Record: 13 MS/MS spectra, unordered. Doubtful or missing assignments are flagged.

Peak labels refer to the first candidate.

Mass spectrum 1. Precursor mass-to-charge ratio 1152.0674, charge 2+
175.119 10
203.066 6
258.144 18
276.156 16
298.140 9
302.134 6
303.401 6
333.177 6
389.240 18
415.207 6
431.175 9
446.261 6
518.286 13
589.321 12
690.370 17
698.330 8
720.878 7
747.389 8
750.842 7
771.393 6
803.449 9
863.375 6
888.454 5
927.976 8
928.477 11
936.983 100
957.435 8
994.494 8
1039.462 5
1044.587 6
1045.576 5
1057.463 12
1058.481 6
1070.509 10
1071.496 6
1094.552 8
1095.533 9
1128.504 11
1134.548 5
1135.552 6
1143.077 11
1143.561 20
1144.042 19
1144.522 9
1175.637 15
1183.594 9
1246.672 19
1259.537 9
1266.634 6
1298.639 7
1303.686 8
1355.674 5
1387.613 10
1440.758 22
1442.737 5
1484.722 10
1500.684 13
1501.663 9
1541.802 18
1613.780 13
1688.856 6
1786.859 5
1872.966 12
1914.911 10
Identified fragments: nothing assigned
Best match: no reliable match

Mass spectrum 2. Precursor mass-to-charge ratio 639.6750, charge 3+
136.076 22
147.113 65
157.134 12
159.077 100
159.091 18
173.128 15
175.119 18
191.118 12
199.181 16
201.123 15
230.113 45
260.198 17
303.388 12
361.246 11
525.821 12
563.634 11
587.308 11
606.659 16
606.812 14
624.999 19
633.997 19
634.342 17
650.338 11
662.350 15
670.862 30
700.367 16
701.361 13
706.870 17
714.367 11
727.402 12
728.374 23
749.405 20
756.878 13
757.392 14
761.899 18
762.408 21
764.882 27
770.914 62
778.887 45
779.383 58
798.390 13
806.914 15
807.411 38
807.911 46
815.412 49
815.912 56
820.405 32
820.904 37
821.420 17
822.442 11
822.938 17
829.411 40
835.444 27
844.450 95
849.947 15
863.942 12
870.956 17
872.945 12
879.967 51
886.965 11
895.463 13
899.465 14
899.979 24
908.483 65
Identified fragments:
y1	147.113
y2	260.198
y3	361.246
y11 2+	670.862
y12 2+	727.402
y13 2+	770.914
y14 2+	844.450
y15 2+	879.967
y16 2+	908.483
b2	159.077
b3	230.113
y11-NH3 2+	662.350
y13-NH3 2+	762.408
y14-H2O 2+	835.444
y15-H2O 2+	870.956
y16-H2O 2+	899.465
y16-NH3 2+	899.979
precursor-NH3 3+	633.997
int SI-CO	173.128
int SI	201.123
immonium Y	136.076
Best match: TGAFSIPVIQIVYETLK with a calcium ion in place of two protons (+37.947 Da); the site is not settled [fairly high]

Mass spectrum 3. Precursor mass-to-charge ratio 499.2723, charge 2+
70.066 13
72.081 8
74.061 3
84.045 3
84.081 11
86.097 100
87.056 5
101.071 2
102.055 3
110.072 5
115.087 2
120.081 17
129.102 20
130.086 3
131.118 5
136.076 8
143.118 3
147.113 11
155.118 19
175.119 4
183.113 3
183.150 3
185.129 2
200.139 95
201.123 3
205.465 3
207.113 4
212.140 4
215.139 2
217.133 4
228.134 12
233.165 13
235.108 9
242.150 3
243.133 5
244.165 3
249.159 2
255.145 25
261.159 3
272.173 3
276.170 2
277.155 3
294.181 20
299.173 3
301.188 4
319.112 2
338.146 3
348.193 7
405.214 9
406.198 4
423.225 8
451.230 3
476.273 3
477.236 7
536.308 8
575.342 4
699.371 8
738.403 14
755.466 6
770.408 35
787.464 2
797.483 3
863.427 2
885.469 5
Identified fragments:
y1	147.113
y2	294.181
y3	423.225
y4	536.308
y5	699.371
y6	770.408
b2	228.134
b3	299.173
y1-H2O	129.102
y1-NH3	130.086
y2-H2O	276.170
y2-NH3	277.155
y3-H2O	405.214
y3-NH3	406.198
a1	87.056
a2	200.139
int IA	185.129
int AY-CO	207.113
int IE-CO	215.139
int AY	235.108
int IE	243.133
int IAY	348.193
int AYIE	477.236
immonium E-H2O	84.045
immonium K-NH3	84.081
immonium L/I	86.097
immonium E	102.055
immonium F	120.081
immonium Y	136.076
Best match: [Carbamidomethyl]-GIAYIEFK [medium]

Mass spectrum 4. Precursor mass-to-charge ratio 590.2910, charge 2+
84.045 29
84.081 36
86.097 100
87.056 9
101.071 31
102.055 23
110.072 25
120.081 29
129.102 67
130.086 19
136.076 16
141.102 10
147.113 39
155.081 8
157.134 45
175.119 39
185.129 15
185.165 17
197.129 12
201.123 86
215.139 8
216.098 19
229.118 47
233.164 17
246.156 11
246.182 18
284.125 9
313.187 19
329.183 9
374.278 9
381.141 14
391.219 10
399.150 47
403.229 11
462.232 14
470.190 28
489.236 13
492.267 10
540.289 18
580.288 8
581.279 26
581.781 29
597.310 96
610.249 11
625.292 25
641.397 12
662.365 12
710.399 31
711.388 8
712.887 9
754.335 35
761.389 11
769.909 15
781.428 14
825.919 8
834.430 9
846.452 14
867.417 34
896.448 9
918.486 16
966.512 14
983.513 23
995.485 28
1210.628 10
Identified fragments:
y1	175.119
y3	403.229
y4	540.289
y5	597.310
y6	710.399
y7	781.428
y7 2+	391.219
y8	896.448
b3	284.125
b4	399.150
b5	470.190
y5-NH3	580.288
b4-H2O	381.141
a1	84.045
a2	155.081
precursor-H2O 2+	581.279
precursor-NH3 2+	581.781
immonium L/I	86.097
immonium E	102.055
immonium H	110.072
Best match: [Glu->pyro-Glu]-EATDAIGHLDR [medium]

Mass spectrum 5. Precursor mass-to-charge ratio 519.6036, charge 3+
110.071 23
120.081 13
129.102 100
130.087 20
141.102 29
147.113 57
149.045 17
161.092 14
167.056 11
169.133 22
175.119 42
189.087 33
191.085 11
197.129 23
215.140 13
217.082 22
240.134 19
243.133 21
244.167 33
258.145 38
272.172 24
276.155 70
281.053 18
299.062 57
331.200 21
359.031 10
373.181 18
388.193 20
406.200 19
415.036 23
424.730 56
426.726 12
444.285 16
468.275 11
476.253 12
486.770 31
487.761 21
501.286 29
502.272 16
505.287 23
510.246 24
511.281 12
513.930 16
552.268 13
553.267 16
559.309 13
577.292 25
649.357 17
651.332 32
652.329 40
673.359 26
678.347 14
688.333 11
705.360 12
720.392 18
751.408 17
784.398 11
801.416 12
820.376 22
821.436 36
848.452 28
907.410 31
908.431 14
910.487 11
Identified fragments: nothing assigned
Best match: no peptide assigned

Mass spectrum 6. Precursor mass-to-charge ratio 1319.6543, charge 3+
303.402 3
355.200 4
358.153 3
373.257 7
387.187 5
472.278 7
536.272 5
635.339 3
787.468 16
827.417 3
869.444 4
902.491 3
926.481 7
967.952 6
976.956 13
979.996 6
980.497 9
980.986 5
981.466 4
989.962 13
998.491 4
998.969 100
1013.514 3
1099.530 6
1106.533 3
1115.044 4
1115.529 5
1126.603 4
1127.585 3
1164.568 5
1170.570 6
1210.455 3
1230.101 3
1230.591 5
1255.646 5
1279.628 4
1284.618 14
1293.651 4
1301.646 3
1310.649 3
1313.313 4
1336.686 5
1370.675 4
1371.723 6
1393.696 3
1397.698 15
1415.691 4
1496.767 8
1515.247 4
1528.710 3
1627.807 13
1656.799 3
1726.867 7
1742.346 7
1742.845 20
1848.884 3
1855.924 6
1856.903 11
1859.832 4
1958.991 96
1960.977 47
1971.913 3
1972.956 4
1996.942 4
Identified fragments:
y4	536.272
y5	635.339
y7	869.444
y8	998.491
y9	1099.530
y10	1170.570
y11	1284.618
y12	1397.698
y13	1496.767
y14	1627.807
y15	1726.867
y16	1855.924
y27 2+	1515.247
y31 2+	1742.346
b4	472.278
b7	827.417
b8	926.481
b9	1013.514
b10	1126.603
b11	1255.646
b12	1370.675
b15	1656.799
b20 2+	1115.044
b21 2+	1164.568
b22 2+	1230.101
b23 2+	1279.628
y3-H2O	355.200
y8-NH3	981.466
y33-NH3 2+	1848.884
b20-NH3 2+	1106.533
precursor-NH3 3+	1313.313
y31 2+ M+1	1742.845
Best match: LKTEPEEVSIEDSAQSDLKEVMVLNATESFVYEPK at M+2 [fairly high]
Theoretical neutral mass: 3953.9344 Da | Bonds covered: 20 of 34 | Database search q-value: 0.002 | Order taken from the database: L1-E4, P5-E7, S13-Q15, S16-K19, S29-F30, Y32-K35

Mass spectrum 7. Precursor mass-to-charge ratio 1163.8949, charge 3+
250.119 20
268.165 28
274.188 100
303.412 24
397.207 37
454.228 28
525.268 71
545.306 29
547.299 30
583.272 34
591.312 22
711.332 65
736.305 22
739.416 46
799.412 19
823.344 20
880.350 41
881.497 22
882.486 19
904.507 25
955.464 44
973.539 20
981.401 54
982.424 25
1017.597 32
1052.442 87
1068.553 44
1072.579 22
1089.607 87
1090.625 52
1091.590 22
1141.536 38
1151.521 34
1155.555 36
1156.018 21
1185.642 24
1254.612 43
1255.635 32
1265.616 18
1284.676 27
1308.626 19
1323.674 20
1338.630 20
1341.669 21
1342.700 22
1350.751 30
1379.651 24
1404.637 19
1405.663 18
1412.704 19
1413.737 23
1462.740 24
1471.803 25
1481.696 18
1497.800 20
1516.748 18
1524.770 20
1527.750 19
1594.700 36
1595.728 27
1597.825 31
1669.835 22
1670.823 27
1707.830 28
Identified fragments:
y2	274.188
y6	736.305
y7	823.344
y8	880.350
y9	981.401
y10	1052.442
y11	1151.521
y15	1594.700
y16	1707.830
b5	454.228
b6	583.272
b7	711.332
b9	955.464
b10	1141.536
b11	1254.612
b12	1341.669
b14	1527.750
b16	1669.835
b30-NH3 2+	1524.770
int PGL	268.165
int EPGL	397.207
int PGLEQ	525.268
Best match: GEPGLEQPFWISSVAALLNTDLVATGSHSSC[Trioxidation]VR [fairly high]
Theoretical neutral mass: 3488.6882 Da | Error: -7.3 ppm | Bonds covered: 18 of 32 | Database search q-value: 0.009 | Order taken from the database: G1-L5, P8-F9, S13-V14, N19-L22, H28-C31, V32-R33

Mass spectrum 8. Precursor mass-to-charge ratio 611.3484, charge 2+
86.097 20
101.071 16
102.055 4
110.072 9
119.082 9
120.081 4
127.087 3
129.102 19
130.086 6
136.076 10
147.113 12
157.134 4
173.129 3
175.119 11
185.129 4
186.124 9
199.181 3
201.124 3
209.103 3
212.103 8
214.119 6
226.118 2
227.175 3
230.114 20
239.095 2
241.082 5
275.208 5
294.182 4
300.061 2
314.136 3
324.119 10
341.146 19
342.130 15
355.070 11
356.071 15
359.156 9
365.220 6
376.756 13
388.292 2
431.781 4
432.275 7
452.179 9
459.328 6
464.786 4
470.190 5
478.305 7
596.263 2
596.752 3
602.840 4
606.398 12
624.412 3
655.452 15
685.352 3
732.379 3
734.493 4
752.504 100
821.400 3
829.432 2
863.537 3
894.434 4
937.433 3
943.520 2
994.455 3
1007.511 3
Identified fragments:
y1	147.113
y2	275.208
y3	388.292
y4	459.328
y6	655.452
y7	752.504
y7 2+	376.756
b2	241.082
b3	342.130
b4	470.190
y1-H2O	129.102
y1-NH3	130.086
y8-NH3	863.537
y8-NH3 2+	432.275
b3-H2O	324.119
b4-H2O	452.179
a3	314.136
int AL-CO	157.134
int AL	185.129
int TQ-H2O	212.103
int QP	226.118
int TQ	230.114
int PPV	294.182
int ETQ-H2O	341.146
int ETQ	359.156
int PPVA	365.220
int PPVAL	478.305
int PPVALK	606.398
immonium L/I	86.097
immonium Q	101.071
immonium E	102.055
Best match: [Glu->pyro-Glu]-EETQPPVALKK [medium]

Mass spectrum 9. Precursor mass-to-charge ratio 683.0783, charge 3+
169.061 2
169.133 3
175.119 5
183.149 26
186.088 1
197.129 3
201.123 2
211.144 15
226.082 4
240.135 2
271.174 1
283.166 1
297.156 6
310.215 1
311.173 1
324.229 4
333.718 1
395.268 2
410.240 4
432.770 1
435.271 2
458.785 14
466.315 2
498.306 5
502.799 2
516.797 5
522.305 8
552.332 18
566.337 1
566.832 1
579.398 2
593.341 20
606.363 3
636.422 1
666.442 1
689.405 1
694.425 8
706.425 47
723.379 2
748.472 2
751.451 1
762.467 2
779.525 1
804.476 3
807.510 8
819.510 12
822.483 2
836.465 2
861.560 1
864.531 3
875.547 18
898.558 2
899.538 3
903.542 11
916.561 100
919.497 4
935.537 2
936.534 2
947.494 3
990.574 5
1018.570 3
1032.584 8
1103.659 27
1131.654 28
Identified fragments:
y1	175.119
y3	435.271
y4	522.305
y5	593.341
y6	706.425
y7	819.510
y8	916.561
y8 2+	458.785
b4	498.306
b6	694.425
b7	807.510
b8	864.531
b8 2+	432.770
b10	1032.584
b10 2+	516.797
b11	1131.654
y2-NH3	271.174
y6-NH3	689.405
y8-H2O	898.558
y8-NH3	899.538
a2	201.123
a11	1103.659
int GE[Dehydrated]	169.061
int PV-CO	169.133
int PI-CO	183.149
int PV	197.129
int PI	211.144
int GE[Dehydrated]G	226.082
int PVL	310.215
int PIL	324.229
int PILA	395.268
int LRPV	466.315
Best match: IDLRPVLGE[Dehydrated]GVPILASFLR [fairly high]
Theoretical neutral mass: 2046.1990 Da | Error: +6.9 ppm | Bonds covered: 12 of 18 | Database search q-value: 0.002 | Order taken from the database: I1-R4, P5-V6, E9-G10, F17-L18

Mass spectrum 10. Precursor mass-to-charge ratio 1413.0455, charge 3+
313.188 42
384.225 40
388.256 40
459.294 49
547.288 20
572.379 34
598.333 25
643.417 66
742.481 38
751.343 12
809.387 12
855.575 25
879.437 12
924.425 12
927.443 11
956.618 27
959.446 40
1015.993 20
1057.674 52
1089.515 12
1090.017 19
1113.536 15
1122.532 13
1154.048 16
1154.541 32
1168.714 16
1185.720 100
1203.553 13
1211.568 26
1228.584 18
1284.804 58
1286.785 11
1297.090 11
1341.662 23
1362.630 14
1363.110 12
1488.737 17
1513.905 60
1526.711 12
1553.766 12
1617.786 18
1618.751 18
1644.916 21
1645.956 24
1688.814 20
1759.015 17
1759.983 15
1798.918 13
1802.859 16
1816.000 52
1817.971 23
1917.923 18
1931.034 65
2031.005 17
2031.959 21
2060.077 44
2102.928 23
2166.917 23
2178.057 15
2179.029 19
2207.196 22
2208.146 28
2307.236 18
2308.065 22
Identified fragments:
y4	388.256
y5	459.294
y6	572.379
y7	643.417
y8	742.481
y9	855.575
y10	956.618
y11	1057.674
y12	1185.720
y13	1284.804
y15	1513.905
y16	1644.916
y18	1816.000
y19	1931.034
y20	2060.077
b3	313.188
b4	384.225
b5	547.288
b7	751.343
b8	879.437
b10	1113.536
b11	1228.584
b12	1341.662
b13	1488.737
b14	1617.786
b14 2+	809.387
b15	1688.814
b16	1802.859
b17 2+	959.446
b18 2+	1015.993
b19	2178.057
b19 2+	1089.515
b20 2+	1154.048
b21 2+	1211.568
b23 2+	1297.090
b24 2+	1362.630
b27 2+	1526.711
y12-NH3	1168.714
y29-H2O 2+	1553.766
b19 2+ M+1	1090.017
b20 2+ M+1	1154.541
Best match: AIQAYGM[Oxidation]KPHDIFEANDLFEN[Deamidated]GNMTQVQTTLVALAGLAK [fairly high]
Theoretical neutral mass: 4236.0871 Da | Error: +6.5 ppm | Bonds covered: 29 of 38 | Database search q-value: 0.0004 | Order taken from the database: A1-Q3, G6-M7, P9-H10, G22-N23, T25-Q26, G36-K39

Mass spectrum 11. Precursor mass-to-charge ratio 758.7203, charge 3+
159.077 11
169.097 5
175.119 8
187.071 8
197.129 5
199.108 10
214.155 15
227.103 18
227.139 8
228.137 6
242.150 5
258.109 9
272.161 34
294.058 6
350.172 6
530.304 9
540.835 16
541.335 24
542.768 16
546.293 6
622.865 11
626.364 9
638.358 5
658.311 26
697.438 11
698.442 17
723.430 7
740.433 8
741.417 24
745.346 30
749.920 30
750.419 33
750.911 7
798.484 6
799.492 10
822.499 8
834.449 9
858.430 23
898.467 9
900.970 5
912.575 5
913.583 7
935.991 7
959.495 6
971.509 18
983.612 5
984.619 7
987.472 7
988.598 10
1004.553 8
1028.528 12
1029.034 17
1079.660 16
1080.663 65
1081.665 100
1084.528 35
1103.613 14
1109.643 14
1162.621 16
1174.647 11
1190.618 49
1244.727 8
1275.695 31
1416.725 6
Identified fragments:
y1	175.119
y5	658.311
y6	745.346
y7	858.430
y8	987.472
y9	1084.528
y9 2+	542.768
y17 2+	959.495
b2	187.071
b3	258.109
b6	626.364
b12	1190.618
b14	1416.725
a2	159.077
a12	1162.621
Best match: GEAVLRPGLD[Dehydrated]AEPELSPEEQR [low]; or GEAVLRPGLDAE[Dehydrated]PELSPEEQR [very low]
The site of the modification is ambiguous.

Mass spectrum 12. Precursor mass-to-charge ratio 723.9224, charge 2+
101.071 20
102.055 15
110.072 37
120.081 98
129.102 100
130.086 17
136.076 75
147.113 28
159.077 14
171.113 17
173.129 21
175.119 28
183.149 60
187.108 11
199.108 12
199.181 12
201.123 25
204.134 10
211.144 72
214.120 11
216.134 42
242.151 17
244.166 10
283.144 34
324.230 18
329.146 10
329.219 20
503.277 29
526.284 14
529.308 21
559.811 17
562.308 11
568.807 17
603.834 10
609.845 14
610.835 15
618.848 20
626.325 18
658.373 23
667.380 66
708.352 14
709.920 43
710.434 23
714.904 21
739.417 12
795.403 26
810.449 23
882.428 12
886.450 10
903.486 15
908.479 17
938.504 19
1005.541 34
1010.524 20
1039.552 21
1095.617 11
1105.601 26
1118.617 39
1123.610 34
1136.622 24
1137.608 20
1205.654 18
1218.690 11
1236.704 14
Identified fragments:
y1	147.113
y2	216.134
y3	329.219
y9	1010.524
y10	1123.610
y10 2+	562.308
y11	1236.704
y11 2+	618.848
y12 2+	667.380
b2	211.144
b3	324.230
b10	1118.617
b10 2+	559.811
y1-H2O	129.102
y1-NH3	130.086
y2-NH3	199.108
y10-H2O	1105.601
y11-H2O	1218.690
y11-H2O 2+	609.845
y12-H2O 2+	658.373
a2	183.149
precursor-H2O 2+	714.904
int PLLSD	526.284
immonium Q	101.071
immonium H	110.072
Best match: IPLLSDLTHQIS[Dehydrated]K [fairly high]
Theoretical neutral mass: 1445.8242 Da | Error: +4.2 ppm | Bonds covered: 7 of 12 | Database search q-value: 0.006 | Order taken from the database: S5-Q10

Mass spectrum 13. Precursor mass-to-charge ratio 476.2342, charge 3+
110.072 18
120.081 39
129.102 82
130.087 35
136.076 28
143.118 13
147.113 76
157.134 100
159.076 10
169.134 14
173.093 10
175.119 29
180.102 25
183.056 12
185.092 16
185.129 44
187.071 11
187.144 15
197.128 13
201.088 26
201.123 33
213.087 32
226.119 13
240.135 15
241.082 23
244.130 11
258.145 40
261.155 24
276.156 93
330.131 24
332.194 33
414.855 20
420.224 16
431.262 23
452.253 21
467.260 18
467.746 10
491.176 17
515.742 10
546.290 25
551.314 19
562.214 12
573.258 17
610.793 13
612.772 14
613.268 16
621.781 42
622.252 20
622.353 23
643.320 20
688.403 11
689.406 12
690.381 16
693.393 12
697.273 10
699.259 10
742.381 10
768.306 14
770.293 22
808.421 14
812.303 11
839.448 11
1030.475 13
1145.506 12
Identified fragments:
y1	147.113
y2	261.155
y3	332.194
y4	431.262
y5	546.290
y9	1030.475
y9 2+	515.742
y10	1145.506
y10 2+	573.258
y11 2+	621.781
y11 3+	414.855
b2	185.129
b6	697.273
b7	768.306
y1-H2O	129.102
y1-NH3	130.087
y2-NH3	244.130
y11-H2O 2+	612.772
y11-NH3 2+	613.268
a2	157.134
immonium Y	136.076
Best match: LAPDYDALDVANK with a sodium ion in place of a proton (+21.982 Da) (unlocalised) [fairly high]

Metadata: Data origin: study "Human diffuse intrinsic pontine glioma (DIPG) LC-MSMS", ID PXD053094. The analysed material came from Homo sapiens. The study examines how H3.3K27M oncohistones drive CREB5/ID1 expression to sustain stem-like states in diffuse intrinsic pontine glioma cells, and how CREB5 cooperates with BRG1. Flag-tag immunoprecipitation coupled with mass spectrometry was used to identify interaction partners of a Flag-tagged bait, compared with an empty-vector control. Proteins were proteolysed with trypsin. Recorded with HCD fragmentation (instrument: Q Exactive HF).